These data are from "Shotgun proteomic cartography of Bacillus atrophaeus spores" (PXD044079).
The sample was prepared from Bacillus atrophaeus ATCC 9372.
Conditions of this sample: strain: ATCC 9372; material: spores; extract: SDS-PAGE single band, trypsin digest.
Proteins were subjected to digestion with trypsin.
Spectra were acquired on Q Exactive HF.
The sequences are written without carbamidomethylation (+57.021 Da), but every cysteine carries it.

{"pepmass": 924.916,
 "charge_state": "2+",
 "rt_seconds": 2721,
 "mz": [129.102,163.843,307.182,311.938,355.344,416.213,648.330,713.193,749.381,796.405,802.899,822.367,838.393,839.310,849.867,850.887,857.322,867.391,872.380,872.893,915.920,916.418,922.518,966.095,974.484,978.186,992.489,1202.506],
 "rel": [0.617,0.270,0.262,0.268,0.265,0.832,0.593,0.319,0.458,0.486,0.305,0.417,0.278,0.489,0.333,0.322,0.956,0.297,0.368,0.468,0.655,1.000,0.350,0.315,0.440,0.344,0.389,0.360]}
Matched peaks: y8+ = 857.322, y16++ = 867.391, b6+ = 648.330, b7+ = 749.381, b9+ = 992.489, b16++ = 872.380, y8-H2O+ = 839.310, b9-H2O+ = 974.484, precursor-H2O++ = 915.920, precursor-NH3++ = 916.418
Rank 1: DSFGKLTKDPADDDHTS (confidence 90%)
Formula: C77H117N21O32
Matched intensity: 45%
Bonds covered: 5 of 16
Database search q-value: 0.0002
Organism: Bacillus atrophaeus
Neutral mass: 1847.817 Da